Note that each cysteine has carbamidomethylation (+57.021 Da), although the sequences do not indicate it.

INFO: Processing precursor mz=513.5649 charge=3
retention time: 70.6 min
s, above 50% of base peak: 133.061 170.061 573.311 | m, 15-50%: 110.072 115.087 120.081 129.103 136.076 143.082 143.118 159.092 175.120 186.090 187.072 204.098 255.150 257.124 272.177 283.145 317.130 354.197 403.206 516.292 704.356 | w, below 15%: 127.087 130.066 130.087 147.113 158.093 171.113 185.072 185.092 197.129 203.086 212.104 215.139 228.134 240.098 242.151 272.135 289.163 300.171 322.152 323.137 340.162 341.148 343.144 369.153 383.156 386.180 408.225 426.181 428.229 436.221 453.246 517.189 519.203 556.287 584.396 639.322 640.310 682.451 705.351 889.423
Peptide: MGQMAMGGAMGINNR - 99%
PTMs: none | Chemical formula: C59H103N21O19S4 | Calculated monoisotopic mass: 1537.6622 Da | Precursor error: +6.9 ppm | Intensity explained: 29% | Bonds covered: 9 of 14 | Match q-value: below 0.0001 | Protein match: Non-POU domain-containing octamer-binding protein (NONO, Q15233) | Organism: Homo sapiens
Marked peaks: y1-NH3 at 158.09, y1 at 175.12, internal-GGA at 186.09, y2-NH3 at 272.14, y2 at 289.16, b3 at 317.13, y3-NH3 at 386.18, y3 at 403.21, y4 at 516.29, b5 at 519.20, y5-NH3 at 556.29, y5 at 573.31, y6 at 704.36, y9 at 889.42

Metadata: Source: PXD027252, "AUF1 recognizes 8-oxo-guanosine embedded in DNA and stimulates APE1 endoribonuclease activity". Species sampled: Homo sapiens. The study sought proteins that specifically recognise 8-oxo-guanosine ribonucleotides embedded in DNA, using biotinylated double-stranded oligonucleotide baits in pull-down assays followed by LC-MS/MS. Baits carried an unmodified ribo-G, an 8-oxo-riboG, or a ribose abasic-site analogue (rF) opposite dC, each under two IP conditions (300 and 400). Protease: trypsin. The measurements used Q Exactive as the mass spectrometer and HCD for fragmentation.